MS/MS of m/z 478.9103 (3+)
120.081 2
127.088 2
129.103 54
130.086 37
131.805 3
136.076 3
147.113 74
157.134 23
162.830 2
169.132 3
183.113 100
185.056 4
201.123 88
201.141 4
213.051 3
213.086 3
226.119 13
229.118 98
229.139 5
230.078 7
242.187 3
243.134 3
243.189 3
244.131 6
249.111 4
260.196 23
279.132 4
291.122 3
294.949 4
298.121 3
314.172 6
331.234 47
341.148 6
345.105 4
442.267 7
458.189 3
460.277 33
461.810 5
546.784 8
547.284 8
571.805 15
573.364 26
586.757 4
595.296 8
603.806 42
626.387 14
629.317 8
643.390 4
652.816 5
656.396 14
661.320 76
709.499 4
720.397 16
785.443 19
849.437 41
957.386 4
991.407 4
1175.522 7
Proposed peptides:
1. LDNDKEM[Oxidation]LEALK: 99%
Modifications: oxidation on M7; Precursor mass error: +1.3 ppm; Share of listed intensity explained: 77%; Backbone bonds with an ion: 11 of 11; Protein match: Conserved oligomeric Golgi complex subunit 6 (COG6, Q9Y2V7); Species: Homo sapiens; Neutral mass: 1433.709 Da; Order not shown by the fragments: none
Fragment matches: 229.12 = b2, 201.12 = a2, 661.32 = y11 2+, 147.11 = y1, 129.10 = y1-H2O, 331.23 = y3, 603.81 = y10 2+, 849.44 = y7, 130.09 = y1-NH3, 460.28 = y4, 573.36 = y5, 260.20 = y2, 785.44 = y7-CH4SO, 720.40 = y6, 571.81 = y10-CH4SO 2+, 656.40 = y6-CH4SO, 629.32 = y11-CH4SO 2+, 547.28 = y9 2+ isotope, 595.30 = y10-NH3 2+, 546.78 = y9 2+, 1175.52 = b10, 230.08 = internal-DN, 442.27 = y4-H2O, 244.13 = internal-DK, 314.17 = internal-LEA, 345.11 = internal-DND, 458.19 = b4, 243.13 = internal-LE, 242.19 = y2-H2O

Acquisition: The sample was sourced from Homo sapiens. Enzymatic digestion was performed using trypsin. Fragmentation was done with HCD.